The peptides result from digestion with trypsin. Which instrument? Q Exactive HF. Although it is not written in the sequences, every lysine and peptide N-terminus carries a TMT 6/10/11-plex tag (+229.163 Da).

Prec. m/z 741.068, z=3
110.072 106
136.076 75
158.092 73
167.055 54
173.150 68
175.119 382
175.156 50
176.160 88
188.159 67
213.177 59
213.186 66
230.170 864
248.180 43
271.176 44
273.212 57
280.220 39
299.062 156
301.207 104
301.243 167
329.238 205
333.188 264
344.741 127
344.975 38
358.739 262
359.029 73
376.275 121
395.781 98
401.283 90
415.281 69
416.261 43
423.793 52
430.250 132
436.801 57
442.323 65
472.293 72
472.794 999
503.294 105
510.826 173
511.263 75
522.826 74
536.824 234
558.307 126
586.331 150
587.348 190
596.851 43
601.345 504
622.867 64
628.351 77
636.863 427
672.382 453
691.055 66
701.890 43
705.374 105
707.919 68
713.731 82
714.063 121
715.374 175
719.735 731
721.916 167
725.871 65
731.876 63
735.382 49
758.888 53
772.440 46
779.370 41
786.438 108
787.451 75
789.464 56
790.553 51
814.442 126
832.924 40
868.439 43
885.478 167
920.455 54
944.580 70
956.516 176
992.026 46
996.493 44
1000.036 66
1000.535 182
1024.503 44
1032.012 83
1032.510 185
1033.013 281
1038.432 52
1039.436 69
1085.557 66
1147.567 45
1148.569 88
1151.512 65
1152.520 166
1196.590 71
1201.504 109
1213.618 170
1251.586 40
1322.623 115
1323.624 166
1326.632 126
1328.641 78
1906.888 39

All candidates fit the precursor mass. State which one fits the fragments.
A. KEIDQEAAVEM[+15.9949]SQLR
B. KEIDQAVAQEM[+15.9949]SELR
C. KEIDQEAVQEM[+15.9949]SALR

A = KEIDQEAAVEM[+15.9949]SQLR. Count of matched b and y ions: 14 for A, 6 for B and 8 for C.

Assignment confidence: confident
Peaks accounted for:
ion	m/z
y1-NH3	158.092
y1	175.119
intact tag	230.170
y2-NH3	271.176
b2^2	358.739
b3^2	415.281
y3	416.261
b4^2	472.794
y4	503.294
b5^2	536.824
y5-CH4SO	586.331
b6^2	601.345
b7-NH3^2	628.351
b7^2	636.863
b8^2	672.382
y6-CH4SO	715.374
prec-CH4SO^3	719.735
b9^2	721.916
y6	779.370
b10^2	786.438
y7-CH4SO	814.442
y8-CH4SO	885.478
b4	944.580
y9-CH4SO	956.516
y10-CH4SO	1085.557
y11-CH4SO	1213.618
y12-CH4SO	1328.641